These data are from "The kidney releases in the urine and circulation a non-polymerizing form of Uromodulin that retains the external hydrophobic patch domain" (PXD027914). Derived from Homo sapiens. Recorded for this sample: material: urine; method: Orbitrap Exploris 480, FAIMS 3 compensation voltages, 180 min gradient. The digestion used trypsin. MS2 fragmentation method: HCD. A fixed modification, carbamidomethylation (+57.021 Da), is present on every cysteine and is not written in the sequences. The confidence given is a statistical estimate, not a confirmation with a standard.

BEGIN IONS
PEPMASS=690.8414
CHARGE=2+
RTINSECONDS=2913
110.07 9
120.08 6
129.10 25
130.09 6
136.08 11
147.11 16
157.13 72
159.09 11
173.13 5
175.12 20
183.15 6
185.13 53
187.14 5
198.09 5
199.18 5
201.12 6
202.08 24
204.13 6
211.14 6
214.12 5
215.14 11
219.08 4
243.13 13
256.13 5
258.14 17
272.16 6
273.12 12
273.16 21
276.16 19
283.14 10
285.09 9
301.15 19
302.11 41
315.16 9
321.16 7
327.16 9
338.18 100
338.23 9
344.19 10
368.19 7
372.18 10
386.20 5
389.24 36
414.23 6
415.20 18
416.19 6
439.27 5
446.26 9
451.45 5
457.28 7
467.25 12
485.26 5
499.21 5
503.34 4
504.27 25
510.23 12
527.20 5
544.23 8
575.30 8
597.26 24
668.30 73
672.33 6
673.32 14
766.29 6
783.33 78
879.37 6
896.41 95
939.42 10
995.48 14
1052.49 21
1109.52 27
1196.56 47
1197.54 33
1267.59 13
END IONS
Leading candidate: LASGGVLDASGDYR
Posterior probability: 99%
Modifications: none
Elemental formula: C58H93N17O22
Calculated monoisotopic mass: 1379.6681 Da
Precursor mass error: +0.1 ppm
Intensity explained: 59%
Backbone bonds with an ion: 12 of 13
From protein: Beta-1,4-glucuronyltransferase 1 (B4GAT1, O43505)
Protein positions: 67-80
Observed mass: 1379.668 Da
Specificity: one end was not made by the enzyme
Assigned peaks: 136.08 [immonium Y] | 157.13 [a2] | 175.12 [y1] | 185.13 [b2] | 202.08 [int SGG] | 214.12 [int GGV] | 272.16 [b3] | 273.12 [int ASGG] | 301.15 [int SGGV] | 321.16 [y2-NH3] | 338.18 [y2] | 368.19 [b5-H2O] | 386.20 [b5] | 467.25 [b6-H2O] | 510.23 [y4] | 597.26 [y5] | 668.30 [y6] | 766.29 [y7-NH3] | 783.33 [y7] | 879.37 [y8-NH3] | 896.41 [y8] | 995.48 [y9] | 1052.49 [y10] | 1109.52 [y11] | 1196.56 [y12] | 1267.59 [y13]